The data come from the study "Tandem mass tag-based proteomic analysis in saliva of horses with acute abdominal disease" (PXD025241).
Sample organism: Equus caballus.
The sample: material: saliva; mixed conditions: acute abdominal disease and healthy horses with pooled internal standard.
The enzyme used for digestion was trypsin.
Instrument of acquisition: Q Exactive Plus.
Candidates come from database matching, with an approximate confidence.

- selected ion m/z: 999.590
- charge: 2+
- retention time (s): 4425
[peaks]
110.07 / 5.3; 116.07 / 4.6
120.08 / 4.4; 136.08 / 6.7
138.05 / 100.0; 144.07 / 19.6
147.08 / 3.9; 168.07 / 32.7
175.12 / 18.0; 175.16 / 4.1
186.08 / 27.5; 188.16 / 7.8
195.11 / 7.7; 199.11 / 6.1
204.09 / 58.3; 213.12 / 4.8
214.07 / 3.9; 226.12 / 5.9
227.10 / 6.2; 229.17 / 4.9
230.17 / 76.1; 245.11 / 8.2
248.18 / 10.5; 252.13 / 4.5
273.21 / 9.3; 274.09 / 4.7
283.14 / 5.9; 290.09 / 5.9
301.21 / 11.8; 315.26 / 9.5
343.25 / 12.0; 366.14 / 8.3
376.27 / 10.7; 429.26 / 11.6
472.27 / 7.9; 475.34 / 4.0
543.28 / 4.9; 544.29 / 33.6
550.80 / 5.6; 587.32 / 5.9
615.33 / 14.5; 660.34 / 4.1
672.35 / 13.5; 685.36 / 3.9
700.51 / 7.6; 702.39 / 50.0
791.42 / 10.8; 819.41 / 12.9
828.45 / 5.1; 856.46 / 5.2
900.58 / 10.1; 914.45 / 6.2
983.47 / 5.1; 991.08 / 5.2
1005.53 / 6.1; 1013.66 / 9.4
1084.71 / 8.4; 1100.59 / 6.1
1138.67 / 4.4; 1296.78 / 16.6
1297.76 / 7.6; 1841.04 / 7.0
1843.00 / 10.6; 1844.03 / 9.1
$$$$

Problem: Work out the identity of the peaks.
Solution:
175.12 y1+ +R
702.39 y7+
914.45 y9+ +PD
828.45 y14++
343.25 b1+ +[TMT6plex]-L
700.51 b2+ +K[TMT6plex]
900.58 b4+ +AE
1013.66 b5+ +L
1084.71 b6+ +A
1296.78 b8+ +PD
685.36 y7-NH3+
315.26 a1+
991.08 prec-NH3++
230.17 cleaved tag

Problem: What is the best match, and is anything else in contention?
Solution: [TMT6plex]-LK[TMT6plex]AELAPDGQGATLR, secure

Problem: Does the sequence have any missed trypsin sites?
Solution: The chain stayed uncut after K2, which makes 1.

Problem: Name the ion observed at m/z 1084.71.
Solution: m/z 1084.71, ion b6+, the first 6 residues (LKAELA), charge 1+.